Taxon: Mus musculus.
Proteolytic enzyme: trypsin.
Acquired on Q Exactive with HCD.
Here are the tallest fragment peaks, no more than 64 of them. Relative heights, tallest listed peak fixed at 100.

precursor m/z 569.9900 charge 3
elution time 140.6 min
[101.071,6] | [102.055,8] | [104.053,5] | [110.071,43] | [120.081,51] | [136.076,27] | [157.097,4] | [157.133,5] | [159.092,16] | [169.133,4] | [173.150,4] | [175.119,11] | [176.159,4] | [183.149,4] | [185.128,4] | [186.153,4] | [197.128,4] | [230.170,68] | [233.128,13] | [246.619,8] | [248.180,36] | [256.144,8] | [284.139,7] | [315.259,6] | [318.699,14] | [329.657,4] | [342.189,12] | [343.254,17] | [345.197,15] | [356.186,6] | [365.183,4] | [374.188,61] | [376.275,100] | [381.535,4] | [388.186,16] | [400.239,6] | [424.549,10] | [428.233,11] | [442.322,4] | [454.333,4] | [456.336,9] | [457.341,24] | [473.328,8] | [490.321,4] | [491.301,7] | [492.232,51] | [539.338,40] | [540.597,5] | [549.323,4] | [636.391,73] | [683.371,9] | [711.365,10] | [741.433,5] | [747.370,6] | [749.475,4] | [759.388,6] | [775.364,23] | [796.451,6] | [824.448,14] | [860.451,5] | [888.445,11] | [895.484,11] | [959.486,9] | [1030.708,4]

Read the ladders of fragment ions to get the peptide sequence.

The precursor ion (m/z 569.9900, charge 3+) has a neutral mass of 1706.948 Da.

y series read C-terminus first; origin at water plus a proton (19.018):
y1 376.275: +357.257 = K(+229.16)
y2 539.338: +163.063 = Y
y3 636.391: +97.053 = P
y4 749.475: +113.084 = L/I
Step from the last y ion to MH+: 958.48 = an open gap

For the b series, read from the N-terminus and start from a proton (1.007):
b1 345.197: +344.190 = D with the terminal +229.16
b2 492.232: +147.035 = M(+15.99)
b4 775.364: +283.132 = a gap consistent with P + W
b5 888.445: +113.081 = L/I
b6 959.486: +71.041 = A

These singly charged ions give only part of the sequence: (+229.16)-DM(+15.99){283.132}LALPYK(+229.16). Each L may be isoleucine.

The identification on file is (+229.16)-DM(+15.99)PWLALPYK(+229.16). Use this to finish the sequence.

PW accounts for the 283.132 gap (calc. 283.132).
Its calculated mass is 1706.947 Da, and the precursor gives 1706.948.

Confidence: 0.99
Identified fragments: 104.05 immonium M; 136.08 immonium Y; 159.09 immonium W; 230.17 intact tag; 318.70 y3++; 345.20 b1+; 376.28 y1+; 428.23 b2-CH4SO+; 492.23 b2+; 539.34 y2+; 636.39 y3+; 711.37 b4-CH4SO+; 747.37 a4+; 749.48 y4+; 775.36 b4+; 824.45 b5-CH4SO+; 860.45 a5+; 888.45 b5+; 895.48 b6-CH4SO+; 959.49 b6+